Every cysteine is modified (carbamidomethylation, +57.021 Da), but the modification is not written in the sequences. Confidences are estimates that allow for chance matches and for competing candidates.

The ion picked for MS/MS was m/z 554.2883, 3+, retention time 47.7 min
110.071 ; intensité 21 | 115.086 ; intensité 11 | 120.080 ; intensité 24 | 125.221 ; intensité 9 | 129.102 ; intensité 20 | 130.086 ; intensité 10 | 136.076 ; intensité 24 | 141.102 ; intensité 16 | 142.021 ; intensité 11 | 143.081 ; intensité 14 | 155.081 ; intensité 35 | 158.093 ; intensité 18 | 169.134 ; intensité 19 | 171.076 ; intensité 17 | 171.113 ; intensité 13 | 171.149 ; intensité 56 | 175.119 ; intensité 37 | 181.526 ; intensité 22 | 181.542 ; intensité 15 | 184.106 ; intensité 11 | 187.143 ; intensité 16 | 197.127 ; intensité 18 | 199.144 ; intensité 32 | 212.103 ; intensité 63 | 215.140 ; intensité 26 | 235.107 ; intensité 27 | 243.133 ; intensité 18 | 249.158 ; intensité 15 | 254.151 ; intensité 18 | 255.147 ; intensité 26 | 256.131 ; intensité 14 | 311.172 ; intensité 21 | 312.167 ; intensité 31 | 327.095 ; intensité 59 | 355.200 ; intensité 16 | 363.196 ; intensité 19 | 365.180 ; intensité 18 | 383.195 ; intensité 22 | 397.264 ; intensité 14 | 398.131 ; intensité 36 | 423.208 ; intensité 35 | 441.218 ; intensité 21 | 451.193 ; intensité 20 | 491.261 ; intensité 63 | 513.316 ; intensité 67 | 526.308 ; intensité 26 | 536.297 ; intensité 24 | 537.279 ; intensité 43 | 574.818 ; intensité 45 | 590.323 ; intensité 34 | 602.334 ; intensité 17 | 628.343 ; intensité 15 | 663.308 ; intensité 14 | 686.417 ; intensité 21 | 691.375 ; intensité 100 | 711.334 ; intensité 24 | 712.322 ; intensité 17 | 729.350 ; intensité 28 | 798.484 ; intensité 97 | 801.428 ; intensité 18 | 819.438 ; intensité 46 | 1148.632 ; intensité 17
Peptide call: QSALEAELQTVQTSR [very high]
PTMs: none | Precursor error: +0.2 ppm | Bonds covered: 7 of 14 | Source protein: Utrophin (Utrn, E9Q6R7) | Protein positions: 2433-2447 | Species: Mus musculus | Precursor neutral mass: 1659.843 Da | Order not fixed by the main ion series: Q1-E7, T13-S14
Labelled peaks: {"y1": 175.119, "y3": 363.196, "y4": 491.261, "y5": 590.323, "y6": 691.375, "y7": 819.438, "b7": 729.350, "y1-NH3": 158.093, "y7-H2O": 801.428, "b4-NH3": 383.195, "b7-H2O": 711.334, "b7-NH3": 712.322}

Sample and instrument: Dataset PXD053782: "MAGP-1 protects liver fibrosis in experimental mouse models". Sample from Mus musculus. Conditions of this sample: material: liver extracellular matrix scaffold; genotype: wild type (Mfap2+/+ littermate); treatment: carbon tetrachloride (CCl4) injection; time: 8 weeks of CCl4; extract: decellularized insoluble matrix, in-solution digest. The protein sample was treated with trypsin for digestion. Instrument: LTQ Orbitrap Elite; fragmentation: HCD.